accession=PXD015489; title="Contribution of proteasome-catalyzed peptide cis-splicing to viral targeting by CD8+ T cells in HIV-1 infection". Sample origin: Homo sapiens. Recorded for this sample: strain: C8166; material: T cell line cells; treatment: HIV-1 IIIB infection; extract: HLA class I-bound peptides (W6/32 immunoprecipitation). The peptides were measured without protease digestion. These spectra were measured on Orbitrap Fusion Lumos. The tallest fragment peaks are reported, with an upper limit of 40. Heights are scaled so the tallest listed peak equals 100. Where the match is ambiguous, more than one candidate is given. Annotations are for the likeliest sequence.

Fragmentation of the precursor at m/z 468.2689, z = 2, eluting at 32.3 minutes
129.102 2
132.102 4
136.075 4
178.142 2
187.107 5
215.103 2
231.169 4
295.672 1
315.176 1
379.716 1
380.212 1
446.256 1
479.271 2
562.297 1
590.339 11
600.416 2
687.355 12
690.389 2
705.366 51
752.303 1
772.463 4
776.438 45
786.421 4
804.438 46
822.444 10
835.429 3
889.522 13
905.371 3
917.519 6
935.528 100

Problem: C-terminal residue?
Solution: Leucine or isoleucine, L/I.

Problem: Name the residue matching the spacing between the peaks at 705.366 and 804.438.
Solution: The spacing comes out at 99.072. That corresponds to valine (V), residue mass 99.068.

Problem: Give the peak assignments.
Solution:
  132.102 y1
  231.169 y2
  315.176 b3
  590.339 b5
  295.672 b5^2+
  705.366 b6
  804.438 b7
  687.355 b6-H2O
  786.421 b7-H2O
  776.438 a7
  935.528 precursor

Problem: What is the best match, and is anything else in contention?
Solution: TGRFKDVL
Confidence: near certain, 99%

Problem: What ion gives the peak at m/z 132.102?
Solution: Ion y1 is the peak at m/z 132.102: the last residue (L), charge 1+.

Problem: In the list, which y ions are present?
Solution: y1 and y2.

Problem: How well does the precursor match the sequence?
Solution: -0.4 ppm, based on a calculated m/z of 468.2691.